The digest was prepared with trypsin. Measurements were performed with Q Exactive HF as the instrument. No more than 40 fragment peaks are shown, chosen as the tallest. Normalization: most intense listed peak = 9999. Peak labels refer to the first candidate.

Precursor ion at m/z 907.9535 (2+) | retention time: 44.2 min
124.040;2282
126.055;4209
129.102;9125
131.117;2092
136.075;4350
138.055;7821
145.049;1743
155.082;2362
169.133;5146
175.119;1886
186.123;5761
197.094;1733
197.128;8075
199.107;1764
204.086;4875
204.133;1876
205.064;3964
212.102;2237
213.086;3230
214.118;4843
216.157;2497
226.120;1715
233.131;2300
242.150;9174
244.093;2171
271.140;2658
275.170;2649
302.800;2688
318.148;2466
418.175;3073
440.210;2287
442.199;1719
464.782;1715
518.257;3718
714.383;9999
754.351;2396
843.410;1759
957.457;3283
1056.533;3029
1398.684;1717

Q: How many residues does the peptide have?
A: 17 residues.

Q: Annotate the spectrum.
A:
204.133	y2 +GK
275.170	y3 +A
518.257	y5 +QD
714.383	y7 +PV
843.410	y8 +E
957.457	y9 +N
1056.533	y10 +V
214.118	b2 +NV
271.140	b3 +G
418.175	b4 +M[Oxidation]
129.102	y1-H2O
197.094	b2-NH3
186.123	a2
244.093	internal DAG
318.148	internal GM[Oxidation]L
440.210	internal VNEP

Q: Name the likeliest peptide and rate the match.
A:
#1 NVGM[Oxidation]LEVVNEPVQDAGK (0.99)

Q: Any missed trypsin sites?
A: No missed cleavages.